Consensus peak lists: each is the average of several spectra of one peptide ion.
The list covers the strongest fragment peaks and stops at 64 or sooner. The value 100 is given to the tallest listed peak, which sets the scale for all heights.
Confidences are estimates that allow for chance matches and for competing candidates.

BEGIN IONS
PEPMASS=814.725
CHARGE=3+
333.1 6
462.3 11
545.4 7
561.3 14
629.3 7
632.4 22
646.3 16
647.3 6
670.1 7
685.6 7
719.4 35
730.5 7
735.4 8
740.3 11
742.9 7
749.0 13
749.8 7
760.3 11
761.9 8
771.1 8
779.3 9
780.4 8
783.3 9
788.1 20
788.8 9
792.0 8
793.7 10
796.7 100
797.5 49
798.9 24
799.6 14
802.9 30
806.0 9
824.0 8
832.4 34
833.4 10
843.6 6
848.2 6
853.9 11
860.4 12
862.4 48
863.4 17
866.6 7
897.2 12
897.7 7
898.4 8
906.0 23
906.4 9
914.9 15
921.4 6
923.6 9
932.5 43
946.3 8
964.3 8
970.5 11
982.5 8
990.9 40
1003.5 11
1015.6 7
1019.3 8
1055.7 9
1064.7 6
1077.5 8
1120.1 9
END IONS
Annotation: 333.1 y3 +EGK | 462.3 y4 +E | 561.3 y5 +V | 632.4 y6 +A | 719.4 y7 +S | 832.4 y8 +L | 760.3 b7 | 806.0 b15++ | 862.4 b16++ +L | 906.0 b17++ +S | 990.9 b19++ +AV | 1055.7 b20++ +E | 1120.1 b21++ +E | 629.3 b6-H2O | 740.3 b14-H2O++ | 897.2 b17-H2O++ | 932.5 b18-H2O++ | 833.4 y8 13C
Possible peptides:
#1 EAADM[Oxidation]ILTDDSFATILSAVEEGK [90%]
Modifications: oxidation on M5; Formula: C104H168N24O41S; Calculated mass: 2441.1520 Da; Protein's organism: Schizosaccharomyces pombe; Order taken from the database: E1-L7, T8-I15, G22-K23

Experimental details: The sample comes from Schizosaccharomyces pombe. Acquired with CID fragmentation. The fragment scans are low resolution (about ±0.5 m/z).